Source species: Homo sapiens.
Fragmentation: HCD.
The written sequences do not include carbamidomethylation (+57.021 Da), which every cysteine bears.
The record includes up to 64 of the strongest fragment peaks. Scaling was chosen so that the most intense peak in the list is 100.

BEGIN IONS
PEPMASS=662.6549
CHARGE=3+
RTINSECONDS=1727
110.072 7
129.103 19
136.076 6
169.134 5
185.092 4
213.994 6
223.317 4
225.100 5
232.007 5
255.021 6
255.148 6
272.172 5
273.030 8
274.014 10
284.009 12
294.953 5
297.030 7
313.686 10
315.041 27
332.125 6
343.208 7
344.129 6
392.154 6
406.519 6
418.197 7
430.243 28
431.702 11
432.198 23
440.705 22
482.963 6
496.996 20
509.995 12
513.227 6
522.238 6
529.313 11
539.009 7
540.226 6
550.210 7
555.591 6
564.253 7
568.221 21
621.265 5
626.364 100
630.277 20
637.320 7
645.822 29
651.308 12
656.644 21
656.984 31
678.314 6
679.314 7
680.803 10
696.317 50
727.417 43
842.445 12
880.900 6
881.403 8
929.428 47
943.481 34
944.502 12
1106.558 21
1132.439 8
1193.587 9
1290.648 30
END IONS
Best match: KPMDSHPSYTDTPVSAPR, 99%
Modified residues: none; Chemical formula: C85H132N24O29S; Bonds covered: 13 of 17; Source protein: Retinoic acid receptor RXR-gamma (RXRG, P48443); Observed mass: 1984.943 Da; Stretches of unproven order: M3-H6, P17-R18
Assignments: 110.072 (immonium H) | 136.076 (immonium Y) | 185.092 (internal PS) | 225.100 (internal SH) | 255.148 (y2-NH3) | 272.172 (y2) | 313.686 (y6^2) | 343.208 (y3) | 344.129 (internal PMD) | 430.243 (y4) | 431.702 (b8-H2O^2) | 432.198 (b8-NH3^2) | 440.705 (b8^2) | 513.227 (b9-H2O^2) | 522.238 (b9^2) | 529.313 (y5) | 564.253 (b10-NH3^2) | 568.221 (internal PMDSH) | 621.265 (b11-H2O^2) | 626.364 (y6) | 630.277 (b11^2) | 637.320 (y12-NH3^2) | 645.822 (y12^2) | 656.644 (precursor-H2O^3) | 656.984 (precursor-NH3^3) | 678.314 (b6-H2O) | 680.803 (b12^2) | 696.317 (b6) | 727.417 (y7) | 842.445 (y8) | 880.900 (y16^2) | 881.403 (y16^2+i) | 929.428 (y17^2) | 943.481 (y9) | 1106.558 (y10) | 1193.587 (y11) | 1290.648 (y12)